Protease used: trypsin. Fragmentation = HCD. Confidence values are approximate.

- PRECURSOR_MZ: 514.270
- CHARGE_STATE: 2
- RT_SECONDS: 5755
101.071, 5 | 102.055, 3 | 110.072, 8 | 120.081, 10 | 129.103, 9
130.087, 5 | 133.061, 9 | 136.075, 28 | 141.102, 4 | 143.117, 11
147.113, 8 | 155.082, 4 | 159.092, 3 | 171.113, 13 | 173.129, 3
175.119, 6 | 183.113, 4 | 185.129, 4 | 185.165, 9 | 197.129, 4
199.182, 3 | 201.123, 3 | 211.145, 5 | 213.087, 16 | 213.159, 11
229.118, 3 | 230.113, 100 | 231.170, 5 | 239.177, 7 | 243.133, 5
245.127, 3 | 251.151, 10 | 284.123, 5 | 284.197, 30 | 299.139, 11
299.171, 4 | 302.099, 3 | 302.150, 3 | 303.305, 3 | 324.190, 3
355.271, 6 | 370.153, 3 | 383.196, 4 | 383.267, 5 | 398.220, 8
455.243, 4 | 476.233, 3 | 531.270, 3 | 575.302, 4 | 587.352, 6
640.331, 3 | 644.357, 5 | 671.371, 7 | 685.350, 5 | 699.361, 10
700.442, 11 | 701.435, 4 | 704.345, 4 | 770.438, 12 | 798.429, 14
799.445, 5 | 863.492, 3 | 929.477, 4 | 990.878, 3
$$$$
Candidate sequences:
1. LHFGPFVPN | 0.99
Modified residues: none
Chemical formula: C51H70N12O11
Calculated mass: 1026.5287 Da
Matched intensity: 41%
Backbone bonds with an ion: 6 of 8
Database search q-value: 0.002
Order taken from the database: L1-H2, P5-F6
Matched peaks: 110.072 imm. H, 120.081 imm. F, 133.061 y1+, 213.087 y2-NH3+, 230.113 y2+, 251.151 b2+, 302.150 FGP internal, 398.220 b3+, 455.243 b4+, 671.371 a6+, 699.361 b6+, 770.438 a7+, 798.429 b7+